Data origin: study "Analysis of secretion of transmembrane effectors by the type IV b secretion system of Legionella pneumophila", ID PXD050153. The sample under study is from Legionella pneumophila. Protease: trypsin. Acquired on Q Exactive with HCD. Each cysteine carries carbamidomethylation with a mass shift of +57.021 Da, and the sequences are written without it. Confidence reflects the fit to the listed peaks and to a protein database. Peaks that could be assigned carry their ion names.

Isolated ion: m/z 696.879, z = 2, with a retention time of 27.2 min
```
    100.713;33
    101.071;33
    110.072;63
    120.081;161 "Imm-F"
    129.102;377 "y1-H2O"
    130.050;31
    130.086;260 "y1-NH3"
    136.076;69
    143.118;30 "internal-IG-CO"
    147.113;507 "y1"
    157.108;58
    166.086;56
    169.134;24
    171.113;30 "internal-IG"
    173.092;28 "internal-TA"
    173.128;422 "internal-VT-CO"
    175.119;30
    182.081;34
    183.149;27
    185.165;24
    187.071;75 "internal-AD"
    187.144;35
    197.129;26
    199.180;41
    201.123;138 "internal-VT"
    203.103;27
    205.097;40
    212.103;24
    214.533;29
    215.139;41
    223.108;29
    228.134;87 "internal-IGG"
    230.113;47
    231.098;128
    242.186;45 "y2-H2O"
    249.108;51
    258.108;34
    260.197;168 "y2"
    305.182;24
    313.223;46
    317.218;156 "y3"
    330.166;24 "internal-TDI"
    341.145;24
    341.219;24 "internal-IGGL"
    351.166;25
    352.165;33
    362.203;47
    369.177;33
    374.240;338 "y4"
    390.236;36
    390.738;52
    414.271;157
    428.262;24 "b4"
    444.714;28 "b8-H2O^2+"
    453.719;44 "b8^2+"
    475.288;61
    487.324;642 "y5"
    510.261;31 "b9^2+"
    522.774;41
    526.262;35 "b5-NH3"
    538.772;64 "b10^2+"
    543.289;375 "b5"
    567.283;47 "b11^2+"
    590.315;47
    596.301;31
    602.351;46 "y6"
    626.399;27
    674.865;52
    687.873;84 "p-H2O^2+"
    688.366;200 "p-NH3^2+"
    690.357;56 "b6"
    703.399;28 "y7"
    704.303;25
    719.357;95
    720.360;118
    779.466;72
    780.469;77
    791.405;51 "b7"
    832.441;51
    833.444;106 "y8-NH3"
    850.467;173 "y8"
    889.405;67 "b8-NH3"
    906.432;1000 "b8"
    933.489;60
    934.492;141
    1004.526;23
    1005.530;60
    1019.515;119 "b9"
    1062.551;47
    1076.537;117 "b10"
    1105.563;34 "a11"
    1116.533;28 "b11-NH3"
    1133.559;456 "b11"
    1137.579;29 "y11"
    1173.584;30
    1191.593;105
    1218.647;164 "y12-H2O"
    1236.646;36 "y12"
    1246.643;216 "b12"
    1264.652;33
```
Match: RVTADFTDIGGLK, 0.99
Calculated mass: 1391.7409 Da | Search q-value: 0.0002 | Measured neutral mass: 1391.743 Da | Specificity: one end was not made by the enzyme